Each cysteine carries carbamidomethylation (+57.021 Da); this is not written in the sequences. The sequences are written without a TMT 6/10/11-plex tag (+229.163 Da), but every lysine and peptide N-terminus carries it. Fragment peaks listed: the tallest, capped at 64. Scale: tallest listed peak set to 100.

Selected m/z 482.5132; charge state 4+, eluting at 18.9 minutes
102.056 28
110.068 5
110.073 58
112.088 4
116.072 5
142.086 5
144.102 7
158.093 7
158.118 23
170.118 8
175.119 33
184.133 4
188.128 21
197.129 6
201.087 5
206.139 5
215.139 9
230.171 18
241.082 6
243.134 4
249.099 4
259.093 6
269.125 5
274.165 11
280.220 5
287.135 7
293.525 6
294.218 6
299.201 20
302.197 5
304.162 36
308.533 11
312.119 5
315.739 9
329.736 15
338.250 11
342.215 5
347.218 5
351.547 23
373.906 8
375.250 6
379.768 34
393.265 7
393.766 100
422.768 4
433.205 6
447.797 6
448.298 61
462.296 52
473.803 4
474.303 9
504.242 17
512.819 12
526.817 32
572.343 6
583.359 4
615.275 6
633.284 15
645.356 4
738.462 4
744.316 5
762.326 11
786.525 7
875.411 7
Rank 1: KAQHELEEAEER (secure, 99%)
Modified residues: only the fixed ones
Molecular formula: C76[13C]8H137N21[15N]2O28
Share of listed intensity explained: 61%
Bonds covered: 11 of 11
From protein: Myosin-3 (Myh3, P13541)
Residues: 1899-1910
Protein's organism: Mus musculus
Peak assignments: y1 at 175.119 | y2 at 304.162 | y3 at 433.205 | y4 at 504.242 | y5 at 633.284 | y6 at 762.326 | y7 at 875.411 | b1^2+ at 294.218 | b2^2+ at 329.736 | b3 at 786.525 | b3^2+ at 393.766 | b4^2+ at 462.296 | b4^3+ at 308.533 | b5^2+ at 526.817 | b5^3+ at 351.547 | b6^2+ at 583.359 | y1-NH3 at 158.093 | y2-NH3 at 287.135 | y5-H2O at 615.275 | y6-H2O at 744.316 | int(EA) at 201.087 | int(EL-CO) at 215.139 | int(EE-H2O) at 241.082 | int(EL) at 243.134 | int(EE) at 259.093 | imm(E) at 102.056 | imm(H) at 110.073 | imm(R-NH3) at 112.088 | whole tag at 230.171

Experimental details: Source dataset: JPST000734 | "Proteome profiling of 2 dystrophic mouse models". This one is from Mus musculus. The sample: strain: C57BL/6 background; material: tibialis anterior muscle; health: mixed: healthy and Duchenne muscular dystrophy models; time: 16 weeks of age; multiplexed genotypes: wild type, mdx, mdx52 (3 mice each); fraction: IEF fraction 67. Digestion of the proteins employed trypsin. Spectra were acquired by HCD fragmentation; the instrument was Q Exactive.